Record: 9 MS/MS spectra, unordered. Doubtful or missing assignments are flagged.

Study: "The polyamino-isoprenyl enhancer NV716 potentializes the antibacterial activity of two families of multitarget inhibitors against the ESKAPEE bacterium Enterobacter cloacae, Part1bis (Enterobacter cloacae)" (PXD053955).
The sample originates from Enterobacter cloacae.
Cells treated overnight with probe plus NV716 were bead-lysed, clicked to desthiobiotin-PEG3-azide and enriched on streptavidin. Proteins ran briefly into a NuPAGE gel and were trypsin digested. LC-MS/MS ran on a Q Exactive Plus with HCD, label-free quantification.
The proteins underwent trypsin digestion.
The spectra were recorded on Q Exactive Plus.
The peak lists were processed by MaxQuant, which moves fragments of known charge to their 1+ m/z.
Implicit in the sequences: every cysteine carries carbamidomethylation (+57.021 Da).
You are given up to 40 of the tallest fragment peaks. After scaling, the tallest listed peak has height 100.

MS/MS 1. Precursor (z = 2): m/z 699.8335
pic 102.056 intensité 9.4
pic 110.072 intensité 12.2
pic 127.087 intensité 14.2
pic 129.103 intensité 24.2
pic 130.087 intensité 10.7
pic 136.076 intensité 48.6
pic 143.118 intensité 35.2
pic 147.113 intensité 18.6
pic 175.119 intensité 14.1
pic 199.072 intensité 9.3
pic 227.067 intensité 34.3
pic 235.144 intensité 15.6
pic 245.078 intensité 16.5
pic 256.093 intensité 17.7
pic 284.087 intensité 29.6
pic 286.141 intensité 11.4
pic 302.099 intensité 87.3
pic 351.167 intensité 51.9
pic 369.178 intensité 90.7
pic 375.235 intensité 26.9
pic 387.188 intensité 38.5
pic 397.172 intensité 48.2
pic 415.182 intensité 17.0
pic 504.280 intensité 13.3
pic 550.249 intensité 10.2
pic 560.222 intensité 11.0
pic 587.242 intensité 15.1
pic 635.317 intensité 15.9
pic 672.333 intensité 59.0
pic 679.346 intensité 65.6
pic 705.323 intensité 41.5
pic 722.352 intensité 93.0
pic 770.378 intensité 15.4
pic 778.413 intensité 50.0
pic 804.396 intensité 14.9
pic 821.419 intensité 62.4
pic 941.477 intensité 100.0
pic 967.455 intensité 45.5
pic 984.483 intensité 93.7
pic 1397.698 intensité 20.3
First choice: EDGIYVSMEGK(+43.01)K, strong, 90%
Share of listed intensity explained: 57%
Interpreted peaks: 984.483 = y8; 722.352 = y6; 302.099 = b3; 821.419 = y7; 136.076 = Imm-Y; 397.172 = b4-H2O; 967.455 = y8-NH3; 705.323 = y6-NH3; 387.188 = a4; 227.067 = b2-H2O; 284.087 = b3-H2O; 375.235 = y3; 129.103 = y1-H2O; 147.113 = y1; 415.182 = b4; 245.078 = b2; 635.317 = y5; 804.396 = y7-NH3; 504.280 = y4; 286.141 = internal-DGI; 130.087 = y1-NH3; 102.056 = a1

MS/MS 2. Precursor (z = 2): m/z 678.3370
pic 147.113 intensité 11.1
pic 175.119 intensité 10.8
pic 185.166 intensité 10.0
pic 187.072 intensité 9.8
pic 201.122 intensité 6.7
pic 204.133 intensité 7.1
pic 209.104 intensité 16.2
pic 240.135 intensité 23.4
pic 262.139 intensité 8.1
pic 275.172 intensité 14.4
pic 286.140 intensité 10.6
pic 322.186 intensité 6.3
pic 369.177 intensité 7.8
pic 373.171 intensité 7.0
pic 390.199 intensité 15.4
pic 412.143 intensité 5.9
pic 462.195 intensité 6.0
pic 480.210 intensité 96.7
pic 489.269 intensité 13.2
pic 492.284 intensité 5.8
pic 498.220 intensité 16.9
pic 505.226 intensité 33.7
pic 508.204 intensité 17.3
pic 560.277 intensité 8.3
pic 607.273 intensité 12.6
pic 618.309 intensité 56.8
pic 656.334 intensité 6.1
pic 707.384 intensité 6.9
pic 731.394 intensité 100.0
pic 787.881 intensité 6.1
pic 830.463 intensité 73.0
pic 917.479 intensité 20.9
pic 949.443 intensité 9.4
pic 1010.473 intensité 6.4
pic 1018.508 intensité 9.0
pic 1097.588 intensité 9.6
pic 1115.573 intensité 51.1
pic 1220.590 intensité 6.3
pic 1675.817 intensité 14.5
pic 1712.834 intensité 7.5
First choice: EED(-18.01)GIVLIDQDK, moderate, 70%; else EE(-18.01)DGIVLIDQDK, very weak, 10%; else E(-18.01)EDGIVLIDQDK, very weak, 10%
Interpreted peaks for the first candidate: 731.394 = y6; 830.463 = y7; 618.309 = y5; 505.226 = y4; 508.204 = b5-H2O; 390.199 = y3; 607.273 = b6-H2O; 147.113 = y1; 1097.588 = y10; 262.139 = y2; 373.171 = y3-NH3

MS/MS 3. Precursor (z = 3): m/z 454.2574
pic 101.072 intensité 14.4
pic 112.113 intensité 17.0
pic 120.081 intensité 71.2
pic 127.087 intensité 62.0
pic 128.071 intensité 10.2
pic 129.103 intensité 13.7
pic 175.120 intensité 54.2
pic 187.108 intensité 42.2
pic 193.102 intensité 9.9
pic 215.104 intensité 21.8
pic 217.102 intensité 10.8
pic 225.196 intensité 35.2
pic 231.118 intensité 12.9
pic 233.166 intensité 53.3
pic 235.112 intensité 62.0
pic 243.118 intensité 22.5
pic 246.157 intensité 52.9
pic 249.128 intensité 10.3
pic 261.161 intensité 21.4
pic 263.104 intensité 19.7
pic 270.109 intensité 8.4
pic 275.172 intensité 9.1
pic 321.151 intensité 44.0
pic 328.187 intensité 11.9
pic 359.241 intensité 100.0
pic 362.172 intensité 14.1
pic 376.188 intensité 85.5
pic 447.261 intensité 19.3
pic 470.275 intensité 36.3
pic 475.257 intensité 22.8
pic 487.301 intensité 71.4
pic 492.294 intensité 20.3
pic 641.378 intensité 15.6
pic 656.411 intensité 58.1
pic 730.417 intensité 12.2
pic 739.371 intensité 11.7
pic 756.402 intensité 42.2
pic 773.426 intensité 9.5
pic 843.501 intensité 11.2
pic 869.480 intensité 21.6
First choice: LFDVLDK(+43.01)QLAR, strong, 90%
Share of listed intensity explained: 64%
Interpreted peaks: 359.241 = y3; 376.188 = b3; 487.301 = y4; 120.081 = Imm-F; 175.120 = y1; 233.166 = a2; 246.157 = y2; 756.402 = y6-NH3; 187.108 = internal-DV-CO; 470.275 = y4-NH3; 475.257 = b4; 215.104 = internal-DV; 869.480 = y7-NH3; 261.161 = b2; 263.104 = internal-FD; 447.261 = a4; 641.378 = y5-NH3; 101.072 = Imm-Q; 362.172 = internal-FDV; 328.187 = internal-DVL; 773.426 = y6

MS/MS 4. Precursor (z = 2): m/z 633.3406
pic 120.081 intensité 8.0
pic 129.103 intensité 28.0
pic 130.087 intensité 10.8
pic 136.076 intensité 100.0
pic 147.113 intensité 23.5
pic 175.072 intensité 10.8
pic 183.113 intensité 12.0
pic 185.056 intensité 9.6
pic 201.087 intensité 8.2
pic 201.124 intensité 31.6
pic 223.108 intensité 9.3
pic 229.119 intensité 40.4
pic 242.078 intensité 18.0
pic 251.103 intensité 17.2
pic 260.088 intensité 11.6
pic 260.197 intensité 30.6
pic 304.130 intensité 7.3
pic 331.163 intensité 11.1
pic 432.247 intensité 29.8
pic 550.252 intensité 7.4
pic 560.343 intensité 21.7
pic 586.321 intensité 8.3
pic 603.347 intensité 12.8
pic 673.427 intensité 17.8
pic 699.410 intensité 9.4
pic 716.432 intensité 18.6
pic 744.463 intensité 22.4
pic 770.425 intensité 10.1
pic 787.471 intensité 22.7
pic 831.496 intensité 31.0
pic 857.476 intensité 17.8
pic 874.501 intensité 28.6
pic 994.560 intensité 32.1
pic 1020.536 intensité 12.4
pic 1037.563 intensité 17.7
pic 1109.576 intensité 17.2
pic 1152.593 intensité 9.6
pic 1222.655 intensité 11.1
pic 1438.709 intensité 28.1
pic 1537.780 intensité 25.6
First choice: LDYSALK(+43.01)GDLK, strong, 90%
Share of listed intensity explained: 61%
Interpreted peaks: 136.076 = Imm-Y; 229.119 = b2; 201.124 = a2; 260.197 = y2; 432.247 = y4; 874.501 = y8; 129.103 = y1-H2O; 147.113 = y1; 787.471 = y7; 716.432 = y6; 857.476 = y8-NH3; 1037.563 = y9; 251.103 = internal-YS; 603.347 = y5; 1020.536 = y9-NH3; 130.087 = y1-NH3; 1152.593 = y10; 699.410 = y6-NH3; 223.108 = internal-YS-CO; 586.321 = y5-NH3; 550.252 = b5

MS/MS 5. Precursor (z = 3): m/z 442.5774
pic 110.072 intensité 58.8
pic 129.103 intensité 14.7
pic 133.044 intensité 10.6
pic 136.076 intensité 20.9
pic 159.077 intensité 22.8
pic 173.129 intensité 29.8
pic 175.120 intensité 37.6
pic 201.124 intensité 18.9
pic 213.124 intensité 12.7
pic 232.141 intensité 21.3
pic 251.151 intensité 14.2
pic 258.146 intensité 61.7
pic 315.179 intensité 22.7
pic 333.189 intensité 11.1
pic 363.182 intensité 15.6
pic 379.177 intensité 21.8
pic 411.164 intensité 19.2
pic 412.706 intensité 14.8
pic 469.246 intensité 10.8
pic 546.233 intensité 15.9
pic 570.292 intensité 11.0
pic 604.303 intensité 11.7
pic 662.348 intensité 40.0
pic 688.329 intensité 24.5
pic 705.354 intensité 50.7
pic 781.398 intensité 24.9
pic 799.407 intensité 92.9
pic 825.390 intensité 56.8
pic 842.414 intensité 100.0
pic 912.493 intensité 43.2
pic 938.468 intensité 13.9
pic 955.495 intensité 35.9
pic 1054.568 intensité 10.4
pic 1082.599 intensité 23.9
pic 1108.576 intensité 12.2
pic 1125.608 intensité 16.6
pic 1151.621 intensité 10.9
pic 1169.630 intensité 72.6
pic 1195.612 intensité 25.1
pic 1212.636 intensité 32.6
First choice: ISAVIHTEK(+43.01)ER, strong, 90%
Share of listed intensity explained: 57%
Interpreted peaks: 842.414 = y6; 258.146 = internal-SAV; 110.072 = Imm-H; 825.390 = y6-NH3; 705.354 = y5; 175.120 = y1; 955.495 = y7; 1212.636 = y10; 173.129 = a2; 1195.612 = y10-NH3; 688.329 = y5-NH3; 159.077 = internal-SA; 201.124 = b2; 1125.608 = y9; 412.706 = y6-H2O^2; 251.151 = internal-IH; 938.468 = y7-NH3; 1108.576 = y9-NH3; 604.303 = y4; 469.246 = y7-H2O^2; 1054.568 = y8

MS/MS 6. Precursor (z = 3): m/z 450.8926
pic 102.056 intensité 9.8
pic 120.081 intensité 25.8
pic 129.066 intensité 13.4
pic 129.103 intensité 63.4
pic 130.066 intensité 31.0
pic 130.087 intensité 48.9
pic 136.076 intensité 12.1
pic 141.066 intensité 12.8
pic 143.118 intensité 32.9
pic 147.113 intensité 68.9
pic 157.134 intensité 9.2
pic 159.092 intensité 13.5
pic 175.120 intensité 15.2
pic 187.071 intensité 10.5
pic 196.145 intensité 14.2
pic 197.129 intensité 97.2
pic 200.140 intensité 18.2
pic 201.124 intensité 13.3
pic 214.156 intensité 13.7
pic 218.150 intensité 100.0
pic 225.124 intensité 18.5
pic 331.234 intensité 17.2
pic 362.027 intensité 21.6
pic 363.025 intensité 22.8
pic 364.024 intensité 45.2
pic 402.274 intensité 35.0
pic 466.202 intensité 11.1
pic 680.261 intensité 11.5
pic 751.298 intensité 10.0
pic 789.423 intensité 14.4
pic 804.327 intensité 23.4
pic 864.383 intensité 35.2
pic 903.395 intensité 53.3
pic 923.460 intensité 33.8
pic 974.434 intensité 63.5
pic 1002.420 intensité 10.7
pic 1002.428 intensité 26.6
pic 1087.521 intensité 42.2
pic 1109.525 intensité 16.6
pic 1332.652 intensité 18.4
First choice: QLGEDPWVAIAK, carrying an aluminium ion in place of three protons (+23.958 Da) at an undetermined site, strong, 90%
Interpreted peaks: 218.150 = y2; 147.113 = y1; 129.103 = y1-H2O; 130.087 = y1-NH3; 402.274 = y4; 923.460 = y8; 1002.428 = b9-H2O; 225.124 = b2-NH3; 200.140 = y2-H2O; 331.234 = y3; 1109.525 = y10; 214.156 = a2; 159.092 = Imm-W; 201.124 = y2-NH3; 102.056 = Imm-E

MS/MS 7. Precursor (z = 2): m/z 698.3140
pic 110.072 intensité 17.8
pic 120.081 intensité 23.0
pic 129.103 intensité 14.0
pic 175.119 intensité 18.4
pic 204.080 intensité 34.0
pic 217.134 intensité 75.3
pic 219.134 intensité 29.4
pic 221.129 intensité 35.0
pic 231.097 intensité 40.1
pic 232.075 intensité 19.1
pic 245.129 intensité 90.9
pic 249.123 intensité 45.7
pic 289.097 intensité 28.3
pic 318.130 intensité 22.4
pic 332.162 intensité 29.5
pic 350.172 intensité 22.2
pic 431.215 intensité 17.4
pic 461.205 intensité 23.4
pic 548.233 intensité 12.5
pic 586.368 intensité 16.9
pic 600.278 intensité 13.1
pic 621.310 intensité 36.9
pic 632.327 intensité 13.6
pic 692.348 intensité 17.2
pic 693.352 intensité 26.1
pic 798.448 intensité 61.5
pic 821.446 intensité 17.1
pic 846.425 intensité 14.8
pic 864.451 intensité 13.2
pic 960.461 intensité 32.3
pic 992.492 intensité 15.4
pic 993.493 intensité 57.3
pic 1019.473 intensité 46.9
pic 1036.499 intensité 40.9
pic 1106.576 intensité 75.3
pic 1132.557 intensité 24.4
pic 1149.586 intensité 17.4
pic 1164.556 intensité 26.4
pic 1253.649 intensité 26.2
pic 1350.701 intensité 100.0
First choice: CAGFNN(+0.98)VDLDAAK, moderate, 80%
Interpreted peaks: 204.080 = a2; 960.461 = y9; 289.097 = b3; 1164.556 = y11; 120.081 = Imm-F; 232.075 = b2; 846.425 = y8; 129.103 = y1-H2O; 632.327 = y6

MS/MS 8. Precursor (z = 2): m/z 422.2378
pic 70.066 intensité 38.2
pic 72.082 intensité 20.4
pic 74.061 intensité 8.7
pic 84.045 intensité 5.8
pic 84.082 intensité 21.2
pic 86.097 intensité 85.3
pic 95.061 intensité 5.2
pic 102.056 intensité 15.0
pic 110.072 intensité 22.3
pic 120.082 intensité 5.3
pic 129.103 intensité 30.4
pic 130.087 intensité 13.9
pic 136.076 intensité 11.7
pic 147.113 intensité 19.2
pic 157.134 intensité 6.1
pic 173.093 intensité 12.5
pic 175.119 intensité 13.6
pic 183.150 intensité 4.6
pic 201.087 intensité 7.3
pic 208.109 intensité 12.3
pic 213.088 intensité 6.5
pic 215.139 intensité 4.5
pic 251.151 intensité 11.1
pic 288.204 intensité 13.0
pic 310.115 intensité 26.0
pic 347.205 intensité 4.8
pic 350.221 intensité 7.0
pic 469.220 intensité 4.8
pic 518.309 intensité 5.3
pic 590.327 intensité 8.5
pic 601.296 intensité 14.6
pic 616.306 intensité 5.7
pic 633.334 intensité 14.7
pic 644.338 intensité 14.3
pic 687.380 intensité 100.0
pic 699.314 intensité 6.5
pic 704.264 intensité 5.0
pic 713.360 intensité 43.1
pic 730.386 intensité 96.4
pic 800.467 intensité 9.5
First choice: IPDK(+43.01)ATR, strong, 90%
Share of listed intensity explained: 45%
Interpreted peaks: 730.386 = y6; 86.097 = Imm-L/I; 713.360 = y6-NH3; 70.066 = Imm-P; 633.334 = y5; 175.119 = y1; 173.093 = internal-AT; 74.061 = Imm-T; 213.088 = internal-PD; 616.306 = y5-NH3; 518.309 = y4; 347.205 = y3; 183.150 = a2

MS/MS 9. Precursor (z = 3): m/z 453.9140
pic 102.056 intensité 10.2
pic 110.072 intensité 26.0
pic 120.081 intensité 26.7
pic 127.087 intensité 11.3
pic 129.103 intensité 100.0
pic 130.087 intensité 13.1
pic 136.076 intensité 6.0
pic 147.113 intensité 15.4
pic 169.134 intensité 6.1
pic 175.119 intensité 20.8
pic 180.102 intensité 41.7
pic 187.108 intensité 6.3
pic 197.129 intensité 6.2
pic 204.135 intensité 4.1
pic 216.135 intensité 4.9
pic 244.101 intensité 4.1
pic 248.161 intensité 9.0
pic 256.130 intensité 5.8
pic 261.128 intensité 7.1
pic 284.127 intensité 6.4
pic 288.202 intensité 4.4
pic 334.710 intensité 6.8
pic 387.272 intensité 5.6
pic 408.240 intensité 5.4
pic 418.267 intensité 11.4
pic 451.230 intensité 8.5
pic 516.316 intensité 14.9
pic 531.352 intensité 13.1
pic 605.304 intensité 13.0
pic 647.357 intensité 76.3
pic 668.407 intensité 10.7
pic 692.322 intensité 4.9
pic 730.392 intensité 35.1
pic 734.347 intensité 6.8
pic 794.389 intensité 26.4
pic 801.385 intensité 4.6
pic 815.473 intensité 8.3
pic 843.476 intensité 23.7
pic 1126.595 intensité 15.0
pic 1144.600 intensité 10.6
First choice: SKS(+27.99)DVFHLGLTK, strong, 85%
Share of listed intensity explained: 44%
Interpreted peaks: 129.103 = y1-H2O; 120.081 = Imm-F; 110.072 = Imm-H; 147.113 = y1; 1126.595 = y10-H2O; 130.087 = y1-NH3; 531.352 = y5; 418.267 = y4; 668.407 = y6; 1144.600 = y10; 248.161 = y2; 815.473 = y7; 334.710 = y6^2; 408.240 = y7^2; 216.135 = b2; 692.322 = b6